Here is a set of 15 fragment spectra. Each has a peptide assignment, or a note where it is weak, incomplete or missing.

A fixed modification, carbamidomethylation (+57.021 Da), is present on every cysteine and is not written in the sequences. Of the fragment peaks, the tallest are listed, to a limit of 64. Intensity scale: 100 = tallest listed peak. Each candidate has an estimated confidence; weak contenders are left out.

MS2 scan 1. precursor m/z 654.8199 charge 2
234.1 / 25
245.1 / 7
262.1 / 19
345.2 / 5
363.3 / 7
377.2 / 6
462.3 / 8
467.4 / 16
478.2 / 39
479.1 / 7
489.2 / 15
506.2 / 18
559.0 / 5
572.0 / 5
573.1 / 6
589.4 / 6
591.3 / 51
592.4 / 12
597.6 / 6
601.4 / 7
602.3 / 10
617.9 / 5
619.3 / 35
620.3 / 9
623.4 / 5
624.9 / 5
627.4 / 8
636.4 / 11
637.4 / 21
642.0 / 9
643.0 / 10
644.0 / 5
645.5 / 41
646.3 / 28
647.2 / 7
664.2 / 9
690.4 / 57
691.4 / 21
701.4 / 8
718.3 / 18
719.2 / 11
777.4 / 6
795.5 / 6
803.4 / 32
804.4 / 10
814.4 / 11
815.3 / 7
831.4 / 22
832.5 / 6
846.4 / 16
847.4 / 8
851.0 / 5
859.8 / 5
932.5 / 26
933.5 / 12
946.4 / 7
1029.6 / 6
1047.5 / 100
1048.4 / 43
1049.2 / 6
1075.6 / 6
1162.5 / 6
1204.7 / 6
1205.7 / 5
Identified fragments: 363.3 (y3 +ESK), 478.2 (y4 +D), 591.3 (y5 +L), 690.4 (y6 +V), 803.4 (y7 +I), 932.5 (y8 +E), 1047.5 (y9 +D), 262.1 (b2 +NF), 377.2 (b3 +D), 506.2 (b4 +E), 619.3 (b5 +I), 718.3 (b6 +V), 831.4 (b7 +L), 946.4 (b8 +D), 1075.6 (b9 +E), 1162.5 (b10 +S), 345.2 (y3-H2O), 1029.6 (y9-H2O), 245.1 (b2-NH3), 489.2 (b4-NH3), 601.4 (b5-H2O), 602.3 (b5-NH3), 701.4 (b6-NH3), 814.4 (b7-NH3), 234.1 (y2 or a2), 645.5 (parent-H2O 2+), 479.1 (y4 isotope), 592.4 (y5 isotope), 620.3 (b5 isotope), 691.4 (y6 isotope), 804.4 (y7 isotope), 815.3 (b7-NH3 isotope), 832.5 (b7 isotope), 933.5 (y8 isotope), 1048.4 (y9 isotope)
Best candidate: NFDEIVLDESK (confidence 99%)

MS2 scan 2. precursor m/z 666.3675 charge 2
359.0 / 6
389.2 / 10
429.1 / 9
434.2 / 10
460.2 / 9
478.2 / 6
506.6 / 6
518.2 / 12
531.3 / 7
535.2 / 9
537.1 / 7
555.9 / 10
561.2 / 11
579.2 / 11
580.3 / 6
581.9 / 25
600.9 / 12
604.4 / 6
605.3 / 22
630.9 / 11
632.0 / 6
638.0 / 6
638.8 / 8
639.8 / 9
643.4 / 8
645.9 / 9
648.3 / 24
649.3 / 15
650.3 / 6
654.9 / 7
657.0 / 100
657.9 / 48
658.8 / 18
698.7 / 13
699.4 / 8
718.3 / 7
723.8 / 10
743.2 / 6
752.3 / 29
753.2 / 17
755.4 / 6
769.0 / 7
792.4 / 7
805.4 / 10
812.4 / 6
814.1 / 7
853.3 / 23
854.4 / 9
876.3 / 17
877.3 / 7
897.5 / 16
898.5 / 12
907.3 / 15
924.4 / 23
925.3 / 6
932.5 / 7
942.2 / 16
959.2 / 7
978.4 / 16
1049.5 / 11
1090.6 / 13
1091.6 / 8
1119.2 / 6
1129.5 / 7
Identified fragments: 518.2 (y5), 605.3 (y6 +S), 718.3 (y7 +L), 805.4 (y8 +S), 876.3 (y9 +A), 1090.6 (y11 +TL), 897.5 (b9-H2O), 1129.5 (a12), 657.0 (parent-H2O 2+), 877.3 (y9 isotope), 1091.6 (y11 isotope)
Best candidate: IQTLASLSTANGR (confidence 99%)

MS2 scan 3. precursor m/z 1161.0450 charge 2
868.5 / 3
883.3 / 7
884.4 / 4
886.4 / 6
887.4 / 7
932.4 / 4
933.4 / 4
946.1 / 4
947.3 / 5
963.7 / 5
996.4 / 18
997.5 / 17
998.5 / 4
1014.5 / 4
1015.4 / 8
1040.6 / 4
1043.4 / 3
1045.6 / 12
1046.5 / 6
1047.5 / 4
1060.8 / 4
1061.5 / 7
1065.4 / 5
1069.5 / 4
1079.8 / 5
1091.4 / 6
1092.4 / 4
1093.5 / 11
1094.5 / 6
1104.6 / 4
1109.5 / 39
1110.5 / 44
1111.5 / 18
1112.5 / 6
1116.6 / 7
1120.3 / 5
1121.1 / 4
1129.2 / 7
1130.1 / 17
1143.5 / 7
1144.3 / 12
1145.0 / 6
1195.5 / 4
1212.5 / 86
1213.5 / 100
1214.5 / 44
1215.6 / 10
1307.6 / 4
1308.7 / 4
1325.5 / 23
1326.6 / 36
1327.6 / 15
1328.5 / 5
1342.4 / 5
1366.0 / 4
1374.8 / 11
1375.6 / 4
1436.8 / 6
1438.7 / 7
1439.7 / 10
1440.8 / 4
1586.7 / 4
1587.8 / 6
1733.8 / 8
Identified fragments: 886.4 (y8), 1014.5 (y10 +GA), 1212.5 (y12 +PT), 1325.5 (y13 +L), 1438.7 (y14 +I), 1104.6 (y20 2+), 883.3 (b7), 996.4 (b8 +I), 1109.5 (b9 +L), 1195.5 (y12-NH3), 1091.4 (b9-H2O), 884.4 (b7 isotope)
Best candidate: LAM[+15.9949]QEFM[+15.9949]ILPTGASSFSEAMK (confidence 90%)

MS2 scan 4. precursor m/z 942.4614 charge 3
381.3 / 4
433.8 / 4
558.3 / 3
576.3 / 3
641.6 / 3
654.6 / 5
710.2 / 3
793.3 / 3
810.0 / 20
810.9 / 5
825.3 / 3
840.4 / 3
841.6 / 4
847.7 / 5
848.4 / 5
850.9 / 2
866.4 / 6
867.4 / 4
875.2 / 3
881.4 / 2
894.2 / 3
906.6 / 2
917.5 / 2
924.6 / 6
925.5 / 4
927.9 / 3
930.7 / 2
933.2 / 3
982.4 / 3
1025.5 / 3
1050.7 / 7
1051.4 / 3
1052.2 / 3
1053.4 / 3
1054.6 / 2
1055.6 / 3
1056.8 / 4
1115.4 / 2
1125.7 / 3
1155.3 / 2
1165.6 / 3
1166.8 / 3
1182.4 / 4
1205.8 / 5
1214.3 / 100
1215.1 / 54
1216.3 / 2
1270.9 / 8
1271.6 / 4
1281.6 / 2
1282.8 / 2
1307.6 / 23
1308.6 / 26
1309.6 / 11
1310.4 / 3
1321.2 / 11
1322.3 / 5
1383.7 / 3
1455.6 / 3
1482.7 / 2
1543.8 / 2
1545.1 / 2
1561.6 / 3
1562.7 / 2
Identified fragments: 654.6 (y6), 866.4 (y8 +PD), 1050.7 (y19 2+), 1165.6 (y21 2+ +TE), 1214.3 (y22 2+ +P), 810.0 (y22 3+), 1321.2 (y24 2+ +TL), 848.4 (y8-H2O), 381.3 (b4-H2O), 867.4 (y8 isotope)
Best candidate: ALTLPTEAEIM[+15.9949]DLMEVADPDAVHTAR (confidence 50%); or ALTLPTEAEIMDLM[+15.9949]EVADPDAVHTAR (confidence 35%)
Positional isomers that this scan does not fully resolve.

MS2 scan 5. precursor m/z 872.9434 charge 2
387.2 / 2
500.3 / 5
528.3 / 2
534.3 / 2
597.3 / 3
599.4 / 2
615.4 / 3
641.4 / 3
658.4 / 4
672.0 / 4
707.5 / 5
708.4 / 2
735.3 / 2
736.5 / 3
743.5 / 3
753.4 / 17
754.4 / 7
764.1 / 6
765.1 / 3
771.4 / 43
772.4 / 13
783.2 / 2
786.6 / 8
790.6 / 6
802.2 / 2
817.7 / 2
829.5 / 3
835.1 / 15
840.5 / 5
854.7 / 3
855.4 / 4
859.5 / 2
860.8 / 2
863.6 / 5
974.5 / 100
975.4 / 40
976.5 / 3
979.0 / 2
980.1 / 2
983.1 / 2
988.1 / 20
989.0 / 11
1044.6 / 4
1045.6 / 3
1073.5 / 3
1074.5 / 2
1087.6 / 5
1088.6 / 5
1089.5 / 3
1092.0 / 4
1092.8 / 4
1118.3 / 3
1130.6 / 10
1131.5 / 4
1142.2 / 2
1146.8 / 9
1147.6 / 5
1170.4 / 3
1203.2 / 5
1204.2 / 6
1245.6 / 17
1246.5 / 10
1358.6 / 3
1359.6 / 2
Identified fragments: 534.3 (y4), 974.5 (y8), 1073.5 (y9 +V), 1130.6 (y10 +G), 1245.6 (y11 +D), 1358.6 (y12 +I), 736.5 (y13 2+ +L), 387.2 (b4), 500.3 (b5 +I), 615.4 (b6 +D), 771.4 (b8 +GV), 859.5 (y7-H2O), 597.3 (b6-H2O), 753.4 (b8-H2O), 754.4 (b8-H2O isotope), 772.4 (b8 isotope), 975.4 (y8 isotope), 1074.5 (y9 isotope), 1131.5 (y10 isotope), 1246.5 (y11 isotope), 1359.6 (y12 isotope)
Best candidate: GDTLIDGVPETLDMLR (confidence 99%)

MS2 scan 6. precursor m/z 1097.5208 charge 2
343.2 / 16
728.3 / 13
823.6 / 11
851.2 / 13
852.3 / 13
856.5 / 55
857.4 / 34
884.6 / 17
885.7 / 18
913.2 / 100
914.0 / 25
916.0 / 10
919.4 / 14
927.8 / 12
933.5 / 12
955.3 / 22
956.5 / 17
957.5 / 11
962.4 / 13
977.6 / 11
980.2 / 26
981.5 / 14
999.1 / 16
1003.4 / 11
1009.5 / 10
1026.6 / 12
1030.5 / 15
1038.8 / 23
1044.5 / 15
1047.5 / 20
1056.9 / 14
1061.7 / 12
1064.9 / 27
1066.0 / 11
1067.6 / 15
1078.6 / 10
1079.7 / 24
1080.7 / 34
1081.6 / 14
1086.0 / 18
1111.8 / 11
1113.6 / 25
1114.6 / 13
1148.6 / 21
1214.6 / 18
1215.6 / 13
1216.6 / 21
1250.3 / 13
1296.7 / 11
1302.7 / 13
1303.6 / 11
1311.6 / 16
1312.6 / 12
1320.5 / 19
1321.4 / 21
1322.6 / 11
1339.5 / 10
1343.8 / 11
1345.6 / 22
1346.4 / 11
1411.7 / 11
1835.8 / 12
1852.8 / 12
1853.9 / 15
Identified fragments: 343.2 (y3 +PAR), 728.3 (y7), 856.5 (y8 +Q), 1113.6 (y11 +GTV), 1214.6 (y12 +T), 962.4 (b9-H2O), 1320.5 (b13-H2O), 857.4 (y8 isotope), 1114.6 (y11 isotope), 1215.6 (y12 isotope)
Best candidate: AMMISDAMETGTVQINSAPAR (confidence 90%)

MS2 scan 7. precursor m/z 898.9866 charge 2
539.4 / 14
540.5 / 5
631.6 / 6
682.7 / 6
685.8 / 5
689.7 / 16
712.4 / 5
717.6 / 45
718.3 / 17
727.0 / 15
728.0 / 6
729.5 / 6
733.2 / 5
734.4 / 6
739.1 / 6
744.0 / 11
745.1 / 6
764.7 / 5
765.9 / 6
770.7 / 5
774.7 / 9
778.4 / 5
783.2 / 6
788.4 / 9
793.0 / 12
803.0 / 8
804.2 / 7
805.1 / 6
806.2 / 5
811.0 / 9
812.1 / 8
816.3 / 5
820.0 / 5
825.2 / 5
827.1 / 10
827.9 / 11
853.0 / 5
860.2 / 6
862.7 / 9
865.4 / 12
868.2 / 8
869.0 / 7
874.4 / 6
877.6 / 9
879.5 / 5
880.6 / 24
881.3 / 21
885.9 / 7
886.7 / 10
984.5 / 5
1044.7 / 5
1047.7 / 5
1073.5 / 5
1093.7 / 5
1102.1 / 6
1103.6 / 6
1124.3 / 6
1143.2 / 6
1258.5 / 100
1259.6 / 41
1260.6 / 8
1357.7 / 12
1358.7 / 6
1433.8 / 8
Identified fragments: 1258.5 (y11), 1357.7 (y12 +V), 793.0 (y14 2+ +VQ), 539.4 (b5), 1047.7 (b10-NH3), 540.5 (b5 isotope), 1259.6 (y11 isotope), 1358.7 (y12 isotope)
Best candidate: LVVQVPEAEVEDLTQK (confidence 90%)

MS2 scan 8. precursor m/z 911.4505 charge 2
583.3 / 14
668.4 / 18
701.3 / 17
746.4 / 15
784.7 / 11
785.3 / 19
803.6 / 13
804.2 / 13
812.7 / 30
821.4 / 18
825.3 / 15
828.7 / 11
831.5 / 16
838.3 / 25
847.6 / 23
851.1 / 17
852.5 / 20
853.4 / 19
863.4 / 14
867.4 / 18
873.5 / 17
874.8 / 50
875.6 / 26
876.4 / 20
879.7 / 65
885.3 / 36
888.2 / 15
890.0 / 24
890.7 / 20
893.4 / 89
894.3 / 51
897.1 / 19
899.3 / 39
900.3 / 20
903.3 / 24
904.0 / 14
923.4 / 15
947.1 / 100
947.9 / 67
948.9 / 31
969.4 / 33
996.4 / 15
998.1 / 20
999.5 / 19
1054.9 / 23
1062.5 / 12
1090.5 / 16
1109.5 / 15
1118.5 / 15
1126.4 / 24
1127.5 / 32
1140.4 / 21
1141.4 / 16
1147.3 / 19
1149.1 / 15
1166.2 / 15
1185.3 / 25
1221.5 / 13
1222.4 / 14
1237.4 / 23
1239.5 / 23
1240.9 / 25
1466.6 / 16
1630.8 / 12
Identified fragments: 785.3 (y6), 899.3 (y7 +N), 1126.4 (y9 +QV), 1239.5 (y10 +L), 583.3 (b5), 923.4 (b8 +LQV), 1109.5 (y9-NH3), 1466.6 (b13-H2O), 668.4 (a6), 1221.5 (b11-NH3 or y10-H2O), 900.3 (y7 isotope)
Best candidate: TPQQQLQVNNSVM[+15.9949]YR (confidence 90%)

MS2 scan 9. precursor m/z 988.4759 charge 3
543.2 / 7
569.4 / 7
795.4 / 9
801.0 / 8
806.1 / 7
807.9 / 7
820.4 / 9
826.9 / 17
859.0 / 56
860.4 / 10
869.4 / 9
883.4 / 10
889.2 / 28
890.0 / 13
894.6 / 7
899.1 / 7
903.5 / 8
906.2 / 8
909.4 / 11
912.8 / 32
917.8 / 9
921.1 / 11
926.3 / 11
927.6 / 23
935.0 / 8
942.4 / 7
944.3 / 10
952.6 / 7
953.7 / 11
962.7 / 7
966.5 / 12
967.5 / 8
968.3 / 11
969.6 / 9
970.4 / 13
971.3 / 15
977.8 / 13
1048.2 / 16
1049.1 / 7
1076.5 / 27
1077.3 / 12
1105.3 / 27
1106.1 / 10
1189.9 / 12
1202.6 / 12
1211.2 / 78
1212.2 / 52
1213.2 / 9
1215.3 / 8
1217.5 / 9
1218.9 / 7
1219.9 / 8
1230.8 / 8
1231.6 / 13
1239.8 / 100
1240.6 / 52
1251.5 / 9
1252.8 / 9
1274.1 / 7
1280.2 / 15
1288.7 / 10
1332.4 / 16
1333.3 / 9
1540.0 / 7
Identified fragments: 569.4 (y5), 795.4 (y7 +LI), 1252.8 (y12), 1048.2 (y20 2+), 1105.3 (y22 2+ +GG), 1211.2 (y24 2+ +PD), 807.9 (y24 3+), 1239.8 (y25 2+ +G), 826.9 (y25 3+), 543.2 (b5), 869.4 (b9), 966.5 (b10 +P), 977.8 (b20 2+), 967.5 (b10 isotope)
Best candidate: ALDWGPDGGPDMIVDDGGDATLLIHEGVK (confidence 90%)

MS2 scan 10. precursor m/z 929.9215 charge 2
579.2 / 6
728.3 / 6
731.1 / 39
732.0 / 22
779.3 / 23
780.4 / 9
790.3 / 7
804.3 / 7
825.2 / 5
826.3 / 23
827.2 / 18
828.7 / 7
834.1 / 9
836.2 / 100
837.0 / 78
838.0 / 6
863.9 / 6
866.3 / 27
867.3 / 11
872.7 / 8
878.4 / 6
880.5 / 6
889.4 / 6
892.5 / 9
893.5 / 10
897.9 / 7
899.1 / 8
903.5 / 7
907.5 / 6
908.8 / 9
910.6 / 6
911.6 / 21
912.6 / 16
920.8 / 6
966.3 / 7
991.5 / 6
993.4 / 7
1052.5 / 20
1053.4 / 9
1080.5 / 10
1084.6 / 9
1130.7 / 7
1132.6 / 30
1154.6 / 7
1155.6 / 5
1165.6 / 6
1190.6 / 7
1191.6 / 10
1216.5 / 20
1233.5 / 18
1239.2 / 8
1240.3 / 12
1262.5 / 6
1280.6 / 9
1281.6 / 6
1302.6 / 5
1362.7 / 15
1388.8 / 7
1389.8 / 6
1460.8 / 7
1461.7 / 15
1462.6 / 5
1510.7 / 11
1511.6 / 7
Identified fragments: 779.3 (y7), 866.3 (y8 +S), 1052.5 (y9 +W), 1165.6 (y10 +L), 1510.7 (y13 +TED), 993.4 (b8), 1080.5 (b9 +S), 790.3 (b7-NH3), 1280.6 (y11 or b11), 780.4 (y7 isotope), 867.3 (y8 isotope), 1053.4 (y9 isotope), 1511.6 (y13 isotope)
Best candidate: NAYTEDLWSSLSEESK (confidence 99%)

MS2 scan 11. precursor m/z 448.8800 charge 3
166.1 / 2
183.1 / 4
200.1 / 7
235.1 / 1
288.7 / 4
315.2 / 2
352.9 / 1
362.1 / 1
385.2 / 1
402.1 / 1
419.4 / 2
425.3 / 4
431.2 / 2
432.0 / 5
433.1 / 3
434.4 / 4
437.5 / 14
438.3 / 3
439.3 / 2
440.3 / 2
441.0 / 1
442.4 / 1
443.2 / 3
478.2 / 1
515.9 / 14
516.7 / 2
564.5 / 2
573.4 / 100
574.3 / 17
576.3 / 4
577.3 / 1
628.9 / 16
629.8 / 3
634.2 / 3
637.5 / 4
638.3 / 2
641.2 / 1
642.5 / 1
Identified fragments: 576.3 (y6), 288.7 (y6 2+), 515.9 (y9 2+ +YYK), 573.4 (y10 2+ +D), 637.5 (y11 2+ +Q), 200.1 (b2 +AQ), 315.2 (b3 +D), 183.1 (b2-NH3), 577.3 (y6 isotope)
Best candidate: AQDYYKPGSMGK (confidence 99%)

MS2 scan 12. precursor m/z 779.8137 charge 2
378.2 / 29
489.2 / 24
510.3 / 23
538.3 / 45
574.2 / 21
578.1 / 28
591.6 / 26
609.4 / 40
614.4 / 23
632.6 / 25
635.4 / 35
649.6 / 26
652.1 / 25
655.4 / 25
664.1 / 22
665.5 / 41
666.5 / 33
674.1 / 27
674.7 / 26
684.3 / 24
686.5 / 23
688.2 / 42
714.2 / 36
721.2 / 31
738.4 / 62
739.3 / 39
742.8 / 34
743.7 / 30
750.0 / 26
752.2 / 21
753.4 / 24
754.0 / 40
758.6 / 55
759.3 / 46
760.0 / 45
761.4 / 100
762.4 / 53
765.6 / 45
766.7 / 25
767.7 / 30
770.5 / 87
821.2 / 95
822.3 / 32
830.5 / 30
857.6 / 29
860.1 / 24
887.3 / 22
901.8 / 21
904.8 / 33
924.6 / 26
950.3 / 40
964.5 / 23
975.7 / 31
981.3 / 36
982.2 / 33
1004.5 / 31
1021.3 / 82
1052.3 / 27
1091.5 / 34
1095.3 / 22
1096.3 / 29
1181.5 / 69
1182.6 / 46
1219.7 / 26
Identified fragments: 378.2 (y3 +DED), 578.1 (y5 +AE), 821.2 (y7 +NE), 950.3 (y8 +E), 1021.3 (y9 +A), 538.3 (b4), 609.4 (b5 +A), 738.4 (b6 +E), 1181.5 (b10), 489.2 (y4-H2O), 510.3 (a4), 822.3 (y7 isotope), 1182.6 (b10 isotope)
Best candidate: YFNIAENEAEDED (confidence 99%)

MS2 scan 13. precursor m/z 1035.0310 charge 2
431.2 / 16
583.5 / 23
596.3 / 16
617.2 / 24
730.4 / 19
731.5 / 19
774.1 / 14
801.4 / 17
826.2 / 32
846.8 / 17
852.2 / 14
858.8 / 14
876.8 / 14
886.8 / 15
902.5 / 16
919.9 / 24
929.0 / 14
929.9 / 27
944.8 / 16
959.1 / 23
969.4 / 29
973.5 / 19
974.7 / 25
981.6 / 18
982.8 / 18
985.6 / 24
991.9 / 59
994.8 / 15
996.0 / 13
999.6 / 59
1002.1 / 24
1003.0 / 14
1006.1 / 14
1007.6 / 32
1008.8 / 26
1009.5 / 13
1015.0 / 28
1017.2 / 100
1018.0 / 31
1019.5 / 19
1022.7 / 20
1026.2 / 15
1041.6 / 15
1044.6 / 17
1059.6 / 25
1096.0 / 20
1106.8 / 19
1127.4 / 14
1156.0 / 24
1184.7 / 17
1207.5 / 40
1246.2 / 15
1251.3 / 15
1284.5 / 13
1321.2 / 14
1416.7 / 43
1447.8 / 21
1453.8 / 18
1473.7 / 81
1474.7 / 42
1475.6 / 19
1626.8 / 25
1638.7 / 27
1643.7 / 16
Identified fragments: 431.2 (y4), 617.2 (y5 +W), 730.4 (y6 +L), 801.4 (y7 +A), 902.5 (y8 +T), 973.5 (y9 +A), 1044.6 (y10 +A), 1416.7 (y15), 1473.7 (y16 +G), 1643.7 (y18 +GL), 985.6 (y22 2+), 596.3 (b7), 1638.7 (b19), 1626.8 (y18-NH3), 1026.2 (parent-H2O 2+), 1474.7 (y16 isotope)
Best candidate: VPTGAGLGGGSGNAATALWAANR (confidence 99%)

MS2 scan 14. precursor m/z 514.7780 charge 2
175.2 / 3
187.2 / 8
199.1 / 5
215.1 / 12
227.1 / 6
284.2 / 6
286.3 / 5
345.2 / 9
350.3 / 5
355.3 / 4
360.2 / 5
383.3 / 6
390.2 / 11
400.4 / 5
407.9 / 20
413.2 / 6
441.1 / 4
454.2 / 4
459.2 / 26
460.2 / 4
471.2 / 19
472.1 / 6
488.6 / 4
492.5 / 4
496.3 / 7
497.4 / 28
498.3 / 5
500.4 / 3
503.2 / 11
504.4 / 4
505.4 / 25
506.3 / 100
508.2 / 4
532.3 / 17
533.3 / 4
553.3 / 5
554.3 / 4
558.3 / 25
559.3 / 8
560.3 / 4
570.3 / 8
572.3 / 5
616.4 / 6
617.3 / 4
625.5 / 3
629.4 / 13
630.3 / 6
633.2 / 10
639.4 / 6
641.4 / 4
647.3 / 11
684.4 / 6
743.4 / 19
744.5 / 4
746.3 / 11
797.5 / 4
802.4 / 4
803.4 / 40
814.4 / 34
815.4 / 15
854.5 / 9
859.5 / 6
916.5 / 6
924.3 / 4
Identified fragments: 175.2 (y1 +R), 345.2 (y3 +GL), 459.2 (y4 +N), 558.3 (y5 +V), 629.4 (y6 +A), 743.4 (y7 +N), 814.4 (y8 +A), 407.9 (y8 2+), 215.1 (b2 +DV), 286.3 (b3 +A), 471.2 (b5 +NA), 570.3 (b6 +V), 684.4 (b7 +N), 854.5 (b9 +GL), 383.3 (b4-NH3), 454.2 (b5-NH3), 187.2 (a2), 460.2 (y4 isotope), 472.1 (b5 isotope), 559.3 (y5 isotope), 630.3 (y6 isotope), 744.5 (y7 isotope), 815.4 (y8 isotope)
Best candidate: DVANAVNGLR (confidence 99%)

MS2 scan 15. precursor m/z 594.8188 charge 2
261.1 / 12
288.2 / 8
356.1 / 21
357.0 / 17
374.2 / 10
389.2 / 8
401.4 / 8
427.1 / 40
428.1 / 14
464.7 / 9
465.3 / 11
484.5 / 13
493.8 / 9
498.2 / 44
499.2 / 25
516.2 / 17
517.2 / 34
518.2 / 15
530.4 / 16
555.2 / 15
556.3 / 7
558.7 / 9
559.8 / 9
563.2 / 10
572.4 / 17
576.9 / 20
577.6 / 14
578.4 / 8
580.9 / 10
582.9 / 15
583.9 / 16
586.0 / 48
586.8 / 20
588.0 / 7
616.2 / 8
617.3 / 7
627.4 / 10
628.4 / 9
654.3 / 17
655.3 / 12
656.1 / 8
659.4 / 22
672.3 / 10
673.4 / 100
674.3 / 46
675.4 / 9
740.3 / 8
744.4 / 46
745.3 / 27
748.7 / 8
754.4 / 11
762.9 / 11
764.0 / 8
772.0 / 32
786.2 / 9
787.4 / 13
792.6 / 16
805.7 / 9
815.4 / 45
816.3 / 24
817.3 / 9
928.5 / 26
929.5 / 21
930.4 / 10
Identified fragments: 389.2 (y3 +ELK), 517.2 (y4 +Q), 616.2 (y5 +V), 673.4 (y6 +G), 744.4 (y7 +A), 815.4 (y8 +A), 928.5 (y9 +I), 464.7 (y9 2+), 530.4 (y10 2+ +M), 261.1 (b2 +EM), 374.2 (b3 +I), 516.2 (b5 +AA), 672.3 (b7 +GV), 356.1 (b3-H2O), 427.1 (b4-H2O), 498.2 (b5-H2O), 555.2 (b6-H2O), 654.3 (b7-H2O), 586.0 (parent-H2O 2+), 428.1 (b4-H2O isotope), 518.2 (y4 isotope), 674.3 (y6 isotope), 745.3 (y7 isotope), 816.3 (y8 isotope)
Best candidate: EMIAAGVQELK (confidence 99%)

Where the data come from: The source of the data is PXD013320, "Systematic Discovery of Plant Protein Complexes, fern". The sample analysed here came from Ceratopteris richardii. Frozen fronds powdered, extracted in Tris/NaCl/NP40 buffer, fractionated by SEC (BioSep SEC-s4000), SP3 bead digestion with trypsin, C18 desalting, Orbitrap Fusion data-dependent CID, 75 min gradient. The digest was prepared with trypsin. Measured on Orbitrap Fusion. MS2 resolution: low (0.5 m/z tolerance).